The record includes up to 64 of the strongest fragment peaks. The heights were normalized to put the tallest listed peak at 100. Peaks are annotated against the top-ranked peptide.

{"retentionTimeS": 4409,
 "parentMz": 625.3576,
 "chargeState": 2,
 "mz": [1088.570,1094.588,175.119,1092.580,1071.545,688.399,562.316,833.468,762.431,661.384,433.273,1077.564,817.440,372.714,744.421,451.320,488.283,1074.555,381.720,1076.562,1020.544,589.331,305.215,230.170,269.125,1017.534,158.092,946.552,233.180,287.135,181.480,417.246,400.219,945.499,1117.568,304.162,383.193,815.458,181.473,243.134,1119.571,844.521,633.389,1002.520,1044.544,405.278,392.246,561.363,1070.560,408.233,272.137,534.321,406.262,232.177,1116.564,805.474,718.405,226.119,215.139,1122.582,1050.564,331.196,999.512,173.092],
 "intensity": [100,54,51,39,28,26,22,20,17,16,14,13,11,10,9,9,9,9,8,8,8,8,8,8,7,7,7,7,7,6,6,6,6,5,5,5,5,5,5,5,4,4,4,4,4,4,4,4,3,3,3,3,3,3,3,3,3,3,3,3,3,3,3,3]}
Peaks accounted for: 175.119 is y1 +R, 304.162 is y2 +E, 417.246 is y3 +L, 488.283 is y4 +A, 589.331 is y5 +T, 688.399 is y6 +V, 817.440 is y7 +E, 433.273 is b1 +(tmtpro)-Q, 562.316 is b2 +E, 661.384 is b3 +V, 762.431 is b4 +T, 833.468 is b5 +A, 946.552 is b6 +L, 158.092 is y1-NH3, 287.135 is y2-NH3, 400.219 is y3-NH3, 744.421 is b4-H2O, 815.458 is b5-H2O, 405.278 is a1, 534.321 is a2, 633.389 is a3, 805.474 is a5, 305.215 is intact tag
Peptide candidates:
1. (tmtpro)-QEVTALER | 0.85
2. (tmtpro)-QEVTAIER | 0.15
Mass alone cannot separate the I and L versions.
Formula: C47[13C]7H93N13[15N]2O18
Matched intensity: 39%
Bonds covered: 7 of 7

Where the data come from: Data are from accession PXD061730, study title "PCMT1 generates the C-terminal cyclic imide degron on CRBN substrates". Species in the dataset: Homo sapiens and Mus musculus. Sample conditions: run type: fraction series; material: hippocampus; tmt channels: wild type and Crbn knockout mice (4 each); fraction: 10. The proteins were cleaved with trypsin. Mass spectrometer: Orbitrap Eclipse. Fragmentation method: HCD.